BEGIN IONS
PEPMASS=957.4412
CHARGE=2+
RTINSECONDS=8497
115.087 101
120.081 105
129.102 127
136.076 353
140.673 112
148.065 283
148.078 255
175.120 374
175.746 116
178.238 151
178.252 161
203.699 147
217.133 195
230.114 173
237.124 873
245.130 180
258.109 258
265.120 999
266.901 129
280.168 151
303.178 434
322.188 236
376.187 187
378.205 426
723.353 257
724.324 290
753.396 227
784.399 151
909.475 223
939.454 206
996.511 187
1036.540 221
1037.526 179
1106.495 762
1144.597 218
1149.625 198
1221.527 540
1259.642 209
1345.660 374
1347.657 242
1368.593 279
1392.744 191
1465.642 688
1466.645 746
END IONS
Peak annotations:
120.081: immonium F
136.076: immonium Y
175.120: y1
217.133: internal-PF-CO
237.124: a2
245.130: internal-PF
265.120: b2
303.178: y3
378.205: b3
723.353: y7
724.324: y13-H2O^2
1106.495: y10
1221.527: y11
1368.593: y12
1465.642: y13
1466.645: y13 13C
Candidate peptides:
#1 TYLAPFN[+0.9840]GYYFTGDGAR | 0.99
Precursor error: +2.4 ppm
Protein: Acetyl-coenzyme A synthetase (acs-19, Q18496)
Neutral mass: 1912.868 Da

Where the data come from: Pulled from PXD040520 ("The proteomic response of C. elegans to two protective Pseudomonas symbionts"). Taxonomy: Caenorhabditis elegans. The sample: material: whole body; genotype: wild type; treatment: Pseudomonas lurida MYb11; time: 12 h post L4 (young adult); medium: peptone-free medium plates. Enzymatic digestion was performed using trypsin. The peptide ions were fragmented by HCD; the mass spectrometer was Orbitrap Fusion Lumos.